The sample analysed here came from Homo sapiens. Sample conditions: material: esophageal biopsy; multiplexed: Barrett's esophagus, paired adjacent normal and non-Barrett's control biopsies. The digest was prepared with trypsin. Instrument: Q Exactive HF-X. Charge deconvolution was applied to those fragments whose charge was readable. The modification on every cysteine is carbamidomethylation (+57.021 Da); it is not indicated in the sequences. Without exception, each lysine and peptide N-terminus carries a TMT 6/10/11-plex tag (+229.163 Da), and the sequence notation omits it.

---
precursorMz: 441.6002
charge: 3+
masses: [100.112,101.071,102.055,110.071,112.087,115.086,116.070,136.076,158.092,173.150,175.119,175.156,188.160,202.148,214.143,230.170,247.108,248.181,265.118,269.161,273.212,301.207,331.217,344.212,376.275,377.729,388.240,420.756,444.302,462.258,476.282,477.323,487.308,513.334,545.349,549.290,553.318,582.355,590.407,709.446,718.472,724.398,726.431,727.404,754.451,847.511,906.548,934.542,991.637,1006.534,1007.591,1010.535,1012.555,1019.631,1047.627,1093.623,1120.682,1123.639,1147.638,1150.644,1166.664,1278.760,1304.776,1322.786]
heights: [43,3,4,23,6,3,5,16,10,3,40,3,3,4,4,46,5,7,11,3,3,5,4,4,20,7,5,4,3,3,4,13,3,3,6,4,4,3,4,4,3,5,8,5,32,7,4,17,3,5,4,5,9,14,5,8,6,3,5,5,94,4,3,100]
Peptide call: MKESITR
Probability: 0.90
Competing matches: none
Modified residues: only the fixed ones
Molecular formula: C51[13C]8H105N13[15N]2O16S
Calculated monoisotopic mass: 1321.7794 Da
Mass error: -0.4 ppm
Bonds covered: 5 of 6
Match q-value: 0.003
Organism: Homo sapiens
Measured neutral mass: 1321.779 Da
Fragment matches: 1322.786 (parent) | 230.170 (cleaved tag) | 175.119 (y1) | 934.542 (b4) | 1019.631 (a5) | 158.092 (y1-NH3) | 847.511 (b3) | 112.087 (immonium R-NH3) | 1047.627 (b5) | 102.055 (immonium E) | 476.282 (y4) | 906.548 (a4) | 718.472 (b2)